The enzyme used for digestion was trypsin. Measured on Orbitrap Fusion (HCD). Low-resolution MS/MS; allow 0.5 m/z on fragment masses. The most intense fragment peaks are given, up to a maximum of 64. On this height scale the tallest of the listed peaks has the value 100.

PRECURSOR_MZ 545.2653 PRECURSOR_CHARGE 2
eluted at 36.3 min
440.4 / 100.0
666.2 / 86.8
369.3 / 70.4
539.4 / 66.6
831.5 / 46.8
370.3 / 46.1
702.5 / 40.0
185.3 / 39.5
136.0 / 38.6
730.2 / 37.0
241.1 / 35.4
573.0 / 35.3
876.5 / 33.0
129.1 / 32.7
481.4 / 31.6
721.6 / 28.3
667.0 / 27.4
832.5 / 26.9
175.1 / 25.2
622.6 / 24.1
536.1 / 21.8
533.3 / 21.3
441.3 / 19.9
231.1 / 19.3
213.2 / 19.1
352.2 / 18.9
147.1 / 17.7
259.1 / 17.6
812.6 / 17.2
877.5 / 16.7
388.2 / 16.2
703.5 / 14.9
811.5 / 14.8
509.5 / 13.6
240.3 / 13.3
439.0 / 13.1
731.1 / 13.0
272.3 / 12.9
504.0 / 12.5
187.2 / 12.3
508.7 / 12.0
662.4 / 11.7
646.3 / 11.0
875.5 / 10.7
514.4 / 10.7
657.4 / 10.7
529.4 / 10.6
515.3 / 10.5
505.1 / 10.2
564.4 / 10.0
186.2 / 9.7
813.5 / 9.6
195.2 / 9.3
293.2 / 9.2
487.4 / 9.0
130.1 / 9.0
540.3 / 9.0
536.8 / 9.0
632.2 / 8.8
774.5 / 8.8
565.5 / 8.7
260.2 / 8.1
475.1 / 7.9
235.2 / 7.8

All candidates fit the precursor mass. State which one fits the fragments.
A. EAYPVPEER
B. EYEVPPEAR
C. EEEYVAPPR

Option C, EEEYVAPPR. Matches among the b and y ions: 2 for A, 2 for B and 11 for C.

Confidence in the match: 0.99
Fragment assignments: Imm-Y = 136.0, y1 = 175.1, a2 = 231.1, b2-H2O = 241.1, b2 = 259.1, y2 = 272.3, y3 = 369.3, b3 = 388.2, y4 = 440.4, y4 isotope = 441.3, b4-H2O = 533.3, y5 = 539.4, y5 isotope = 540.3, y6 = 702.5, y6 isotope = 703.5, y7 = 831.5, y7 isotope = 832.5